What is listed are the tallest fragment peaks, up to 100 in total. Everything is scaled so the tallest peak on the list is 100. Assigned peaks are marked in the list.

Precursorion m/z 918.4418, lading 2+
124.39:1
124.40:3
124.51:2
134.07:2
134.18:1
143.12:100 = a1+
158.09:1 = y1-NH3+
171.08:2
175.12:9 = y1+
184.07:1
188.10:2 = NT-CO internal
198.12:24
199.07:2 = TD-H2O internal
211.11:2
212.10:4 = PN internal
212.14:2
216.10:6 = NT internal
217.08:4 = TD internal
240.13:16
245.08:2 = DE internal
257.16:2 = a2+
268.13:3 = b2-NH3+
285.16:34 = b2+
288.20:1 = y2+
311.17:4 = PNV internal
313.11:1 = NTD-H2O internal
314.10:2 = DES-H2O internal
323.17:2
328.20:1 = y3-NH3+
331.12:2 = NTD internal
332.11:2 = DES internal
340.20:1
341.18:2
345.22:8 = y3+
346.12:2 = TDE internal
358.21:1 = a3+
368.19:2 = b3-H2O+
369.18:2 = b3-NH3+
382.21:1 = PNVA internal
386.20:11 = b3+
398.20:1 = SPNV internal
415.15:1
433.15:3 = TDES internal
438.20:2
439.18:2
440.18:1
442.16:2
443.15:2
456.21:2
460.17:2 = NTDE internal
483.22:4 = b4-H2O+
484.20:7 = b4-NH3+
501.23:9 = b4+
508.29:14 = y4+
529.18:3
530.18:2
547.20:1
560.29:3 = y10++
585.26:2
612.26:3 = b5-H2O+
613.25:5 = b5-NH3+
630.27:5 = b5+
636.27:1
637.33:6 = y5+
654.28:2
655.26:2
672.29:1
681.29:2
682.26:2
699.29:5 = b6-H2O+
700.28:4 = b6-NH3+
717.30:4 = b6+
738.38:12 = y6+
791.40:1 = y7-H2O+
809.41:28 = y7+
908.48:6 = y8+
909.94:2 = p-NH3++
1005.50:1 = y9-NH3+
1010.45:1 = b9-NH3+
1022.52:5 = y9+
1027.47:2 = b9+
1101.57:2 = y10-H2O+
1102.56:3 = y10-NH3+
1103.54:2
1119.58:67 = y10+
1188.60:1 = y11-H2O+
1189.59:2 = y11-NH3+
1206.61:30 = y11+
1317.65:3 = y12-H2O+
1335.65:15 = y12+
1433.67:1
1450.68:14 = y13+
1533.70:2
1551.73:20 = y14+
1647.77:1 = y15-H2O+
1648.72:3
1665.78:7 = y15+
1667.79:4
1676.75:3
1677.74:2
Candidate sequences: {"(+57.02)-LNTDESPNVATEYGIR": "speculative"}
Measured neutral mass: 1834.869 Da

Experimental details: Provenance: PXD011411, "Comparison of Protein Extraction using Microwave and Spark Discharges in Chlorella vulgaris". Species of origin: Chlorella vulgaris. Recorded for this sample: material: whole cells; treatment: spark discharge; extract: pellet; time: directly processed. Proteins were digested with trypsin. Measured on Q Exactive (HCD).